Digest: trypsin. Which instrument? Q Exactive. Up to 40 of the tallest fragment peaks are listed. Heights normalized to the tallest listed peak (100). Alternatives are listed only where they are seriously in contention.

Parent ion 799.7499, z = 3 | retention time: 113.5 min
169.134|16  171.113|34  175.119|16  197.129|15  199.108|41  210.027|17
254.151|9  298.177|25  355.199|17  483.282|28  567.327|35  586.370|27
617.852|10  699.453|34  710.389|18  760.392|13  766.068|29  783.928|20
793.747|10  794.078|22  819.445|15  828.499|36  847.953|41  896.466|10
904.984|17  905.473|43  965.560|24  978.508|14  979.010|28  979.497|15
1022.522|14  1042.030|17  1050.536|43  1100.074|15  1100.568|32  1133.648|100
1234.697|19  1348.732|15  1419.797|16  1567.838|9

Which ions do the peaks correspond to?
175.119 y1 +R
586.370 y6
699.453 y7 +L
828.499 y8 +E
965.560 y9 +H
483.282 y9^2
1133.648 y11 +PA
567.327 y11^2
1234.697 y12 +T
617.852 y12^2
1348.732 y13 +N
710.389 y14^2 +A
783.928 y15^2 +F
819.445 y16^2 +A
847.953 y17^2 +G
904.984 y18^2 +N
978.508 y19^2 +F
1050.536 y21^2 +GS
1100.074 y22^2 +V
766.068 y23^3 +P
199.108 b2 +TP
298.177 b3 +V
355.199 b4 +G
896.466 y18-NH3^2
1042.030 y21-NH3^2
171.113 a2
793.747 precursor-H2O^3
794.078 precursor-NH3^3
169.134 internal PV-CO
197.129 internal PV
254.151 internal PVG
979.010 y19^2 M+1
1100.568 y22^2 M+1

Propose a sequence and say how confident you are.
TPVGSFNGAFANTPAHELGAIAVR
P(correct): 0.99